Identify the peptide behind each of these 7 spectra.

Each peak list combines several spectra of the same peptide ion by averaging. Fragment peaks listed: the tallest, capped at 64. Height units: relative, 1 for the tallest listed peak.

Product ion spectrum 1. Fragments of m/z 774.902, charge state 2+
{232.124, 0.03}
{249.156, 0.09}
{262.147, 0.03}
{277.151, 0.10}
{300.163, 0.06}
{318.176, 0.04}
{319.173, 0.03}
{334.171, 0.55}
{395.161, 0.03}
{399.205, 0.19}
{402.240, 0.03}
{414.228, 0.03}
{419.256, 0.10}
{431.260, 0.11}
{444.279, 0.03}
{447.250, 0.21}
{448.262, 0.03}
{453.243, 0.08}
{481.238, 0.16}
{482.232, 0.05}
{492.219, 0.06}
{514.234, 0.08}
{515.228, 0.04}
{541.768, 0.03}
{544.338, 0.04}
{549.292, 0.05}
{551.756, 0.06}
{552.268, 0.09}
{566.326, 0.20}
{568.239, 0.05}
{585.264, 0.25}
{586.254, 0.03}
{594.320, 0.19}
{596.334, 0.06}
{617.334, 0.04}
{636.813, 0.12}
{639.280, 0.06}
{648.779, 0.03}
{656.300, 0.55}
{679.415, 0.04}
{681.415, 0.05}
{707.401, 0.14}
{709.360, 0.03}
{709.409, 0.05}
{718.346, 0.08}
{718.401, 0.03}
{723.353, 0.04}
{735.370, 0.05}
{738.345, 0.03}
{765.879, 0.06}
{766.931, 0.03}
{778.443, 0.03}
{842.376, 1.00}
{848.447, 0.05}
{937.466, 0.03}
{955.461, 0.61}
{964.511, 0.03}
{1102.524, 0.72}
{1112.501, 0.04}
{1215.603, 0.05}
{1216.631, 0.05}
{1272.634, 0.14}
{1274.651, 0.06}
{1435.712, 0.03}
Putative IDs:
1. LYGIFIWAADHSR	99%
Molecular formula: C74H105N19O18 | Bond coverage: 11 of 12
Annotation: 249.156 is a2; 262.147 is y2; 277.151 is b2; 300.163 is int. IW; 318.176 is int. GIF; 334.171 is b3; 395.161 is int. AADH; 399.205 is y3; 419.256 is a4; 431.260 is int. GIFI; 447.250 is b4; 481.238 is int. YGIF; 514.234 is y4; 515.228 is y4 M+1; 566.326 is a5; 568.239 is y5-NH3; 585.264 is y5; 594.320 is b5; 636.813 is y11(2+); 639.280 is y6-NH3; 656.300 is y6; 679.415 is a6; 707.401 is b6; 718.346 is y12(2+); 765.879 is precursor-H2O(2+); 842.376 is y7; 955.461 is y8; 964.511 is b8; 1102.524 is y9; 1215.603 is y10; 1272.634 is y11

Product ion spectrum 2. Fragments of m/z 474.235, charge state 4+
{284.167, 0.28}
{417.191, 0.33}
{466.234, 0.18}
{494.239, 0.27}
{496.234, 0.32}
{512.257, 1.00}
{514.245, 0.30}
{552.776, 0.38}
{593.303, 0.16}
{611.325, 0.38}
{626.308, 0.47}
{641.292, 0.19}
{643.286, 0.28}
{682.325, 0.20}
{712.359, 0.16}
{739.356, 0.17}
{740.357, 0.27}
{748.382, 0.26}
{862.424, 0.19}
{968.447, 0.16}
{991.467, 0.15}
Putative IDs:
1. LSSEPEFLENHVPMHK	99%
Molecular formula: C84H128N22O26S | Bond coverage: 11 of 15
Annotation: 284.167 is y2; 417.191 is b4; 496.234 is y8(2+); 512.257 is y4; 514.245 is b5; 552.776 is y9(2+); 611.325 is y5; 626.308 is y10(2+); 643.286 is b6; 682.325 is y11-NH3(2+); 739.356 is y12(2+); 740.357 is b13(2+); 748.382 is y6; 862.424 is y7; 991.467 is y8

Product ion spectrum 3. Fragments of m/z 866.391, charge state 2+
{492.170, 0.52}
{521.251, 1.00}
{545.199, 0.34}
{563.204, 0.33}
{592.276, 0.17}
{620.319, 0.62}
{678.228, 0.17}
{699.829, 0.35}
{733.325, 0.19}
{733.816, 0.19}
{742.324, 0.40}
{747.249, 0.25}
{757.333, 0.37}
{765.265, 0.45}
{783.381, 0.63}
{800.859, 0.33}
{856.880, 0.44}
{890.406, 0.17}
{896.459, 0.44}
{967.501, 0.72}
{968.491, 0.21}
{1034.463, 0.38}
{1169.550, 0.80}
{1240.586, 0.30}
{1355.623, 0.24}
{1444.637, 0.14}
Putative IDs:
1. MSASDAN[Deamidated]SAIYVTDSAK	99%
Molecular formula: C71H114N18O30S | Bond coverage: 11 of 16
Annotation: 492.170 is b5; 521.251 is y5; 545.199 is b6-H2O; 563.204 is b6; 620.319 is y6; 678.228 is b7; 747.249 is b8-H2O; 757.333 is y15(2+); 765.265 is b8; 783.381 is y7; 800.859 is y16(2+); 896.459 is y8; 967.501 is y9; 968.491 is y9 M+1; 1169.550 is y11; 1240.586 is y12; 1355.623 is y13

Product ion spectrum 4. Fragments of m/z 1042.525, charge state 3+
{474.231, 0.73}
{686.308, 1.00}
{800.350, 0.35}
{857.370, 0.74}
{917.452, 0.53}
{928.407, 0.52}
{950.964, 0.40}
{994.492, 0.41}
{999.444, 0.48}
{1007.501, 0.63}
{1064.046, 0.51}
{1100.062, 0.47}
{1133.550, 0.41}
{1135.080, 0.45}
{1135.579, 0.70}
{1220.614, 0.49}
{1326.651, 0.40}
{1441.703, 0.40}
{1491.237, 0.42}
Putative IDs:
1. LPLWHDELEPQNSLLDILAAGNPDPMVQ	90%
Molecular formula: C140H217N35O44S | Bond coverage: 9 of 27
Annotation: 474.231 is y4; 686.308 is y6; 800.350 is y7; 857.370 is y8; 928.407 is y9; 950.964 is b16(2+); 999.444 is y10; 1007.501 is b17(2+); 1064.046 is b18(2+); 1133.550 is b9; 1135.080 is b20(2+); 1135.579 is b20(2+) M+1; 1220.614 is b22(2+); 1326.651 is b24(2+)

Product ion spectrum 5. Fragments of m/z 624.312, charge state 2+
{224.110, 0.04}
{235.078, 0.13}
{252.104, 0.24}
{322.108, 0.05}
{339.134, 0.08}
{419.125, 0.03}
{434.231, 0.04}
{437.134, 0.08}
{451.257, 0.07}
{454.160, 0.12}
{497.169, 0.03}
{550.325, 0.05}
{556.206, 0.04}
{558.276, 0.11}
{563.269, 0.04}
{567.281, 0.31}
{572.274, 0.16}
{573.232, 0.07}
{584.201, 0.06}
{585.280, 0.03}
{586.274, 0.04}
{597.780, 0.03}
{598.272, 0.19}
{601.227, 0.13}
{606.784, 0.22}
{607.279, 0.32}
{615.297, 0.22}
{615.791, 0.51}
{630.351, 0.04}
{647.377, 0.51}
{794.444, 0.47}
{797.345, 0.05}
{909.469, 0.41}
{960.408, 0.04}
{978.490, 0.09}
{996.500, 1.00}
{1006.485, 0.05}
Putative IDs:
1. NHSDFPVYLR	99%
Molecular formula: C57H82N16O16 | Bond coverage: 8 of 9
Annotation: 224.110 is a2; 235.078 is b2-NH3; 252.104 is b2; 322.108 is b3-NH3; 339.134 is b3; 434.231 is y3-NH3; 437.134 is b4-NH3; 451.257 is y3; 454.160 is b4; 550.325 is y4; 558.276 is y9-H2O(2+); 567.281 is y9(2+); 573.232 is a5; 584.201 is b5-NH3; 601.227 is b5; 615.297 is precursor-H2O(2+); 615.791 is precursor-NH3(2+); 630.351 is y5-NH3; 647.377 is y5; 794.444 is y6; 797.345 is b7; 909.469 is y7; 960.408 is b8; 978.490 is y8-H2O; 996.500 is y8

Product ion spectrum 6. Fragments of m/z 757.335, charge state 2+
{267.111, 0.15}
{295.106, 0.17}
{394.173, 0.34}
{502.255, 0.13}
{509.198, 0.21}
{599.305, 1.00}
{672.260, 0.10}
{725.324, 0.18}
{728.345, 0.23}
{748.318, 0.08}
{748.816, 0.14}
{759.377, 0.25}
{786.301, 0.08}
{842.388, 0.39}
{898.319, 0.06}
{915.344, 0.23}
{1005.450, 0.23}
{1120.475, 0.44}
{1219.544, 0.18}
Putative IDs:
1. M[Oxidation]FVDYNEPPTER	99%
Molecular formula: C66H96N16O23S | Bond coverage: 7 of 11
Annotation: 267.111 is a2; 295.106 is b2; 394.173 is b3; 502.255 is y4; 509.198 is b4; 599.305 is y5; 672.260 is b5; 725.324 is precursor-CH4SO(2+); 728.345 is y6; 748.318 is precursor-H2O(2+); 748.816 is precursor-NH3(2+); 786.301 is b6; 842.388 is y7; 898.319 is b7-NH3; 915.344 is b7; 1005.450 is y8; 1120.475 is y9; 1219.544 is y10

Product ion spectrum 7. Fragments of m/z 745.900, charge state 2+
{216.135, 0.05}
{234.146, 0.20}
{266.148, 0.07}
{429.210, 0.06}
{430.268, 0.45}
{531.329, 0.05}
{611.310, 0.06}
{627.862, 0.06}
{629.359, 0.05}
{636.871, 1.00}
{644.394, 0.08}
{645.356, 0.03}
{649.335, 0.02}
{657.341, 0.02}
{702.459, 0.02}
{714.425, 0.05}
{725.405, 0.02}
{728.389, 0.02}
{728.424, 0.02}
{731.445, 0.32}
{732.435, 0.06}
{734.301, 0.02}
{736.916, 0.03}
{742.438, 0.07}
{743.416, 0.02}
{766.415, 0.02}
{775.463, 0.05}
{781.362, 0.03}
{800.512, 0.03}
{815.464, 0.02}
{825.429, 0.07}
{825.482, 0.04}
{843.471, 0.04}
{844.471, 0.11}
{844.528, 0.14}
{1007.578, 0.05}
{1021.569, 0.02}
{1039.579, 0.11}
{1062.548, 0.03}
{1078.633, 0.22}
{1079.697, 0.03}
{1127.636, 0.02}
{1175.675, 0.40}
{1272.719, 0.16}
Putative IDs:
1. MSPPAYLSLTPVSK	99%
Molecular formula: C68H111N15O20S | Bond coverage: 10 of 13
Annotation: 216.135 is y2-H2O; 234.146 is y2; 266.148 is int. PPA; 429.210 is int. PPAY; 430.268 is y4; 531.329 is y5; 627.862 is y12-H2O(2+); 636.871 is y12(2+); 644.394 is y6; 645.356 is int. PAYLSL; 714.425 is y7-NH3; 731.445 is y7; 736.916 is precursor-H2O(2+); 844.528 is y8; 1007.578 is y9; 1078.633 is y10; 1175.675 is y11; 1272.719 is y12

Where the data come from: Material from Zea mays was analysed. Fragmentation technique: CID.